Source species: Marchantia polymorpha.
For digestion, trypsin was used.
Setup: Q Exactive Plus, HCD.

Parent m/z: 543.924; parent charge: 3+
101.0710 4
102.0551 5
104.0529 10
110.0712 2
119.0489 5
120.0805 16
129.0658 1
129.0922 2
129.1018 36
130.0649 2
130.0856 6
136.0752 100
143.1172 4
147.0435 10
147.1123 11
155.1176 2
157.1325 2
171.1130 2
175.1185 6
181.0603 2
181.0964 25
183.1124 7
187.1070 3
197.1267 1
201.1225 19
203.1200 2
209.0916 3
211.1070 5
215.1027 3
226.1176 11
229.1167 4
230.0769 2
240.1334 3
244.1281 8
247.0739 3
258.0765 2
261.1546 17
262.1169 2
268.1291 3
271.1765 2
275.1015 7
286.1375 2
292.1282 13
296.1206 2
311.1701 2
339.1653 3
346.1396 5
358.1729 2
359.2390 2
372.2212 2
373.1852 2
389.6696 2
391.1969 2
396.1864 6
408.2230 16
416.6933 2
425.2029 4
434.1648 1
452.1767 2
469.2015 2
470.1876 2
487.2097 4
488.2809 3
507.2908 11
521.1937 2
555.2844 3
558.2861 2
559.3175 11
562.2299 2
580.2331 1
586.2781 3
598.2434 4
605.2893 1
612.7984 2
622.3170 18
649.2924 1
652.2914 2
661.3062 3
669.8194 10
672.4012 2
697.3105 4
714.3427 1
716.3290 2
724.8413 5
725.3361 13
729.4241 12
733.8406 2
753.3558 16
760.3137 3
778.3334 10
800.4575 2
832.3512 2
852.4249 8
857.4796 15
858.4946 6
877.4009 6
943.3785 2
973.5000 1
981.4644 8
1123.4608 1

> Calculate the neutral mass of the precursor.
1628.750 Da, the result of (m/z minus 1.00728) times 3.

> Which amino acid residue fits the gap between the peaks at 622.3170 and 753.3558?
Gap 131.0388: methionine (M), residue mass 131.0405.

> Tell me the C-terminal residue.
Lysine [K].

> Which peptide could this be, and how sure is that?
YQNDKEVMDVFNK, 99%

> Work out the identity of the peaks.
m/z 147.1123: y1
m/z 261.1546: y2
m/z 408.2230: y3
m/z 507.2908: y4
m/z 622.3170: y5
m/z 753.3558: y6
m/z 852.4249: y7
m/z 981.4644: y8
m/z 555.2844: y9++
m/z 612.7984: y10++
m/z 669.8194: y11++
m/z 733.8406: y12++
m/z 292.1282: b2
m/z 521.1937: b4
m/z 649.2924: b5
m/z 778.3334: b6
m/z 389.6696: b6++
m/z 877.4009: b7
m/z 1123.4608: b9
m/z 129.1018: y1-H2O
m/z 130.0856: y1-NH3
m/z 244.1281: y2-NH3
m/z 391.1969: y3-NH3
m/z 605.2893: y5-NH3
m/z 661.3062: y11-NH3++
m/z 724.8413: y12-H2O++
m/z 725.3361: y12-NH3++
m/z 275.1015: b2-NH3
m/z 187.1070: int DV-CO
m/z 215.1027: int DV
m/z 230.0769: int ND
m/z 247.0739: int MD
m/z 262.1169: int FN
m/z 346.1396: int VMD
m/z 358.1729: int NDK
m/z 487.2097: int NDKE
m/z 101.0710: immonium Q
m/z 102.0551: immonium E
m/z 104.0529: immonium M
m/z 120.0805: immonium F
m/z 136.0752: immonium Y
Likely co-fragmented peptide: EVGAGLAEAIR [z=2] - y1 175.1185, b2 229.1167, b3 286.1375, y3 359.2390, y4 488.2809, y5 559.3175, y6 672.4012, y7 729.4241, y8 800.4575, y9 857.4796